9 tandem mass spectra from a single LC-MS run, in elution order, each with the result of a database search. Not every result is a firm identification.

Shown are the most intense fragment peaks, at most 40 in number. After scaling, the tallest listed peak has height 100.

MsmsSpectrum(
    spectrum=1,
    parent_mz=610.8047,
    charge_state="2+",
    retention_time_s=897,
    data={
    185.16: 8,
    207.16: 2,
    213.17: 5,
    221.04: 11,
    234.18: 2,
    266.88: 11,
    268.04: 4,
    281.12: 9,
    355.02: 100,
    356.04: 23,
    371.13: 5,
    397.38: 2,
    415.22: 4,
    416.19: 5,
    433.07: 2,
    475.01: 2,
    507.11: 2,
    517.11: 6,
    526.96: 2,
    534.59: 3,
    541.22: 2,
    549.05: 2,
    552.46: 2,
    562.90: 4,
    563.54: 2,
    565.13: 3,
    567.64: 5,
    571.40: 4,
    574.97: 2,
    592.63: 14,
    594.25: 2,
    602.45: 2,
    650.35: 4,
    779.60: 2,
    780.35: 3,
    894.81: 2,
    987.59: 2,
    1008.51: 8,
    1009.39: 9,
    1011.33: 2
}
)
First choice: VLNDQ[Deamidated]SSELSK
Confidence in the match: 75%
Lower-ranked matches: VLN[Deamidated]DQSSELSK (confidence 10%)
Peak assignments for the leading candidate: 234.18 y2; 650.35 y6; 1008.51 y9; 213.17 b2; 571.40 b5; 185.16 a2

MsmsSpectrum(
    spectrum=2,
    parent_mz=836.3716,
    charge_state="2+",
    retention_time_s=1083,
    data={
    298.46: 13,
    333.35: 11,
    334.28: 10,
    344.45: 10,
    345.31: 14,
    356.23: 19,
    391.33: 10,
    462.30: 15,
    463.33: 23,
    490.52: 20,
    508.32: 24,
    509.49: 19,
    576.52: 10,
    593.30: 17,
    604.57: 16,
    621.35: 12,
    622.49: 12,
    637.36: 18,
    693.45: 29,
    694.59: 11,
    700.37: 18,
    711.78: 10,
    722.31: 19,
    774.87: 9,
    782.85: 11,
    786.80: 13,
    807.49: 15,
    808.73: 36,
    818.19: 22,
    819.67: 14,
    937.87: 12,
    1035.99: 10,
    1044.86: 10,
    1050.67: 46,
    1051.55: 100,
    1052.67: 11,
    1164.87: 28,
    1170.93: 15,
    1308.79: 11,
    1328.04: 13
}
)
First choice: TENYINEN[Deamidated]TETQSK
Confidence in the match: 45%
Lower-ranked matches: TENYIN[Deamidated]ENTETQSK (confidence 25%); TENYINENTETQ[Deamidated]SK (confidence 20%)
Peak assignments for the leading candidate: 463.33 y4; 693.45 y6; 1051.55 y9; 508.32 b4; 621.35 b5; 593.30 a5; 345.31 b3 or y3-NH3; 694.59 y6 isotope; 1052.67 y9 isotope

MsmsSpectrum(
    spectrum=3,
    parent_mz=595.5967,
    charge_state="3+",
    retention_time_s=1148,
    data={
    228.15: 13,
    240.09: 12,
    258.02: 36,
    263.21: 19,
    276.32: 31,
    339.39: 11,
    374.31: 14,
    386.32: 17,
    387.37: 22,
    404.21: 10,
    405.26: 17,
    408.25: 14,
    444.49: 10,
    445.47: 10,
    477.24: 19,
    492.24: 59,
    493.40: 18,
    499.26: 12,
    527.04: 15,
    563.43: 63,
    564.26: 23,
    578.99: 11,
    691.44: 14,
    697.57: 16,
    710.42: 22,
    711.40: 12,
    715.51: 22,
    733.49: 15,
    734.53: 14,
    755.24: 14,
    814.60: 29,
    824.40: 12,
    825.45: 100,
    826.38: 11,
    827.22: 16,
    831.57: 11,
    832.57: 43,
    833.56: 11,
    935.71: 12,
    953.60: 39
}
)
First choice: EHHLSEVQN[Deamidated]M[Oxidation]ASEEK
Confidence in the match: 55%
Lower-ranked matches: EHHLSEVQ[Deamidated]NM[Oxidation]ASEEK (confidence 45%)
Peak assignments for the leading candidate: 276.32 y2; 405.26 y3; 492.24 y4; 563.43 y5; 710.42 y6; 825.45 y7; 953.60 y8; 477.24 y8^2+; 527.04 y9^2+; 733.49 b6; 832.57 b7; 387.37 y3-H2O; 386.32 b3-H2O; 715.51 b6-H2O; 404.21 b3 or y7-H2O^2+; 493.40 y4 isotope; 564.26 y5 isotope; 711.40 y6 isotope; 826.38 y7 isotope; 833.56 b7 isotope

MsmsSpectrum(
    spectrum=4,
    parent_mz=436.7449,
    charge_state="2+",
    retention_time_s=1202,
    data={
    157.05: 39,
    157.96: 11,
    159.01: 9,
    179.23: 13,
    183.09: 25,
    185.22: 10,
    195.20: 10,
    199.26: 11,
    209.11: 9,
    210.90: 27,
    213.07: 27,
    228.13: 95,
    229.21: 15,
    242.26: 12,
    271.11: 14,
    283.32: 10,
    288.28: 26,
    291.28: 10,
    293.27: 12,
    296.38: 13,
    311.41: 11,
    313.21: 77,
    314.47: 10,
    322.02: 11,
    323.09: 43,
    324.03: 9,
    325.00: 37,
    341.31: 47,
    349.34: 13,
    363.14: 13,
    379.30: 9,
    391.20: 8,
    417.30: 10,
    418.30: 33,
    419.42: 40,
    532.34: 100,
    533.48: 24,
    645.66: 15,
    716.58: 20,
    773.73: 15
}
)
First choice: VGALN[Deamidated]ELR
Confidence in the match: 95%
Monoisotopic mass: 871.4763 Da
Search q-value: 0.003
Peak assignments: 288.28 y2; 417.30 y3; 532.34 y4; 645.66 y5; 716.58 y6; 773.73 y7; 157.05 b2; 228.13 b3; 341.31 b4; 323.09 y5^2+ or b4-H2O; 533.48 y4 isotope

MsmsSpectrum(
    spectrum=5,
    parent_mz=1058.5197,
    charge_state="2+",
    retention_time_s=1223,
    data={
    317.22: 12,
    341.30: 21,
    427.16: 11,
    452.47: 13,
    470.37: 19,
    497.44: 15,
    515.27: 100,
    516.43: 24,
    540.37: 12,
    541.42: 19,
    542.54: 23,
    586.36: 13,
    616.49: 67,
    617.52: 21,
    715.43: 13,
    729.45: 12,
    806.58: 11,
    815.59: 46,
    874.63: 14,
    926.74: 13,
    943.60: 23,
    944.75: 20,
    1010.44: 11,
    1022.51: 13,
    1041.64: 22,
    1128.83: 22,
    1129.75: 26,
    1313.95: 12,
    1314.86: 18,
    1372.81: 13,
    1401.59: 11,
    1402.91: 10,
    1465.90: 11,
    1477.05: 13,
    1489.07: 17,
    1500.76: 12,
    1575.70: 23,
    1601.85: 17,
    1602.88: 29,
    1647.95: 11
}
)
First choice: AAQQAASSSGQGQ[Deamidated]QAQTPTGIK
Confidence in the match: 40%
Lower-ranked matches: AAQQAASSSGQ[Deamidated]GQQAQTPTGIK (confidence 35%); AAQQAASSSGQGQQ[Deamidated]AQTPTGIK (confidence 15%)
Peak assignments for the leading candidate: 317.22 y3; 515.27 y5; 616.49 y6; 815.59 y8; 943.60 y9; 1129.75 y11; 1314.86 y13; 470.37 b5; 541.42 b6; 715.43 b8; 1372.81 b15; 1500.76 b16; 1601.85 b17; 497.44 y5-H2O; 452.47 b5-H2O; 516.43 y5 isotope; 617.52 y6 isotope

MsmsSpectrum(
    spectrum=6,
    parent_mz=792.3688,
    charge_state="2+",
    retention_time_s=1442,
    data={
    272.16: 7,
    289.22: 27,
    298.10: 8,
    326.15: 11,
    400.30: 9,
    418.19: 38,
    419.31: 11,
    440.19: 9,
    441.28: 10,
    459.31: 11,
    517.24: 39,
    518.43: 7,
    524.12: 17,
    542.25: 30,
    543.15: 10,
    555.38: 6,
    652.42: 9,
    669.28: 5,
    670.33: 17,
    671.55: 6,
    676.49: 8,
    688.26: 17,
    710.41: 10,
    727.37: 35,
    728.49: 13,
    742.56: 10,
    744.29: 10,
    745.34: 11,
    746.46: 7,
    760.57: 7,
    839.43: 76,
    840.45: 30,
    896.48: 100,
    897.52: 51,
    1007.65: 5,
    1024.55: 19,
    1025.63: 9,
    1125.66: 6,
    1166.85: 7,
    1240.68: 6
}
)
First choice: Q[Deamidated]DVDTQGPPQVENR
Confidence in the match: 98%
Monoisotopic mass: 1582.7223 Da
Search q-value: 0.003
Peak assignments: 289.22 y2; 418.19 y3; 517.24 y4; 742.56 y6; 839.43 y7; 896.48 y8; 1024.55 y9; 1125.66 y10; 1240.68 y11; 459.31 b4; 688.26 b6; 745.34 b7; 272.16 y2-NH3; 400.30 y3-H2O; 1007.65 y9-NH3; 326.15 b3-H2O; 441.28 b4-H2O; 542.25 b5-H2O; 670.33 b6-H2O; 419.31 y3 isotope; 518.43 y4 isotope; 840.45 y7 isotope; 897.52 y8 isotope; 1025.63 y9 isotope

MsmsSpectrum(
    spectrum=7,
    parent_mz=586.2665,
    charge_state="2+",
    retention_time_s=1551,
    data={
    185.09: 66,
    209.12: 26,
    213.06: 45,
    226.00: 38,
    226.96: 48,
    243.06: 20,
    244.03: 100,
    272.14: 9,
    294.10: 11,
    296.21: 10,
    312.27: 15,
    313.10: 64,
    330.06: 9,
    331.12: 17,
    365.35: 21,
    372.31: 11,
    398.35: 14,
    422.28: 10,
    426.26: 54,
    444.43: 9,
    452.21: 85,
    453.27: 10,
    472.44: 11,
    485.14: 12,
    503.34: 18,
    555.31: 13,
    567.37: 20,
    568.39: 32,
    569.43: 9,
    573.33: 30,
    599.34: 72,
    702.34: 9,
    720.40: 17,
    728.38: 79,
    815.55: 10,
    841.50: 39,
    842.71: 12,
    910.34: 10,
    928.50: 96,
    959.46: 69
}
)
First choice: N[Deamidated]QSLEFSAM[Oxidation]K
Confidence in the match: 85%
Lower-ranked matches: NQ[Deamidated]SLEFSAM[Oxidation]K (confidence 15%)
Monoisotopic mass: 1170.5227 Da
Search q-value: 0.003
Peak assignments for the leading candidate: 294.10 y2; 365.35 y3; 452.21 y4; 599.34 y5; 728.38 y6; 841.50 y7; 928.50 y8; 244.03 b2; 331.12 b3; 573.33 b5; 720.40 b6; 313.10 b3-H2O; 426.26 b4-H2O; 555.31 b5-H2O; 702.34 b6-H2O; 453.27 y4 isotope

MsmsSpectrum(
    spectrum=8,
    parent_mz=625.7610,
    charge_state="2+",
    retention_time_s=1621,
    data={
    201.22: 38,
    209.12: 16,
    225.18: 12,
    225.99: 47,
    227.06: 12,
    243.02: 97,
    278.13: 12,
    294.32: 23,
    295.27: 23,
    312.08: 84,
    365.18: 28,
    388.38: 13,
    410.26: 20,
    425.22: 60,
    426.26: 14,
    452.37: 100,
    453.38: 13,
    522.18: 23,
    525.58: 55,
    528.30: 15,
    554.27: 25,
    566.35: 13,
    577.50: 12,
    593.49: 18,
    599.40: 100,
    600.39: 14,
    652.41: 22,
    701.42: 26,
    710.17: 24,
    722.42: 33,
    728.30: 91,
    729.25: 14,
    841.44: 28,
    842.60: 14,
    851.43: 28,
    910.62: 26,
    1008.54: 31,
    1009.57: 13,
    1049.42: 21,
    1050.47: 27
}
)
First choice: NQS[Phospho]LEFSAM[Oxidation]K
Confidence in the match: 99%
Monoisotopic mass: 1249.5050 Da
Peak assignments: 294.32 y2; 365.18 y3; 452.37 y4; 599.40 y5; 728.30 y6; 841.44 y7; 1008.54 y8; 243.02 b2; 410.26 b3; 652.41 b5; 910.62 y8-H3PO4; 225.18 b2-H2O; 312.08 b3-H3PO4; 425.22 b4-H3PO4; 554.27 b5-H3PO4; 701.42 b6-H3PO4; 426.26 b4-H3PO4 isotope; 453.38 y4 isotope; 600.39 y5 isotope; 729.25 y6 isotope; 842.60 y7 isotope; 1009.57 y8 isotope

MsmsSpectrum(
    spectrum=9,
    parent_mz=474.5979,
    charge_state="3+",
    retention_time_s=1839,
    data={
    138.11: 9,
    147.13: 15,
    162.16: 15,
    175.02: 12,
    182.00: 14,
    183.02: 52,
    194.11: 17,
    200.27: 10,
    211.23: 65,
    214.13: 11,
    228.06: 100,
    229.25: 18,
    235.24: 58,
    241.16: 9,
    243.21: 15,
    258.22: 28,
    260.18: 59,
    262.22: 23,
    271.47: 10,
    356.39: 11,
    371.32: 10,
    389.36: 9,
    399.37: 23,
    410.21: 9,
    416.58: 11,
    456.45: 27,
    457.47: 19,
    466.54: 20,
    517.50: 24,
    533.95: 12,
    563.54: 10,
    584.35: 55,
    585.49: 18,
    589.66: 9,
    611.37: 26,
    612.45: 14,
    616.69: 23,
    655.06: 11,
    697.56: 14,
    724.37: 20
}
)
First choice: LNQAHLEVQQ[Deamidated]LK
Confidence in the match: 85%
Lower-ranked matches: LNQAHLEVQ[Deamidated]QLK (confidence 15%)
Monoisotopic mass: 1420.7674 Da
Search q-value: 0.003
Peak assignments for the leading candidate: 147.13 y1; 260.18 y2; 389.36 y3; 533.95 y9^2+; 655.06 y11^2+; 228.06 b2; 243.21 y2-NH3; 371.32 y3-H2O; 410.21 b4-NH3; 356.39 b3 or y9^3+; 517.50 b9^2+ or y4

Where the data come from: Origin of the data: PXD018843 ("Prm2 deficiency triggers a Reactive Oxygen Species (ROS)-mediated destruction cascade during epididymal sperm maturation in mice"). The sample under study is from Mus musculus. The study asks how loss of protamine 2 causes secondary sperm defects in mice. Epididymal sperm proteomes of Prm2-deficient, heterozygous and wild-type males were compared by label-free quantitative proteomics. Sperm lysed in RIPA with DTT; SDS-PAGE, lanes cut into 12 fractions, in-gel tryptic digestion; nanoAcquity LC on HSS-T3 C18 column coupled to LTQ Orbitrap Elite; label-free quantification. The peptides come from proteins digested with trypsin. Fragmentation by CID; spectra measured on LTQ Orbitrap Elite. Expect fragment mass errors of up to 0.5 m/z.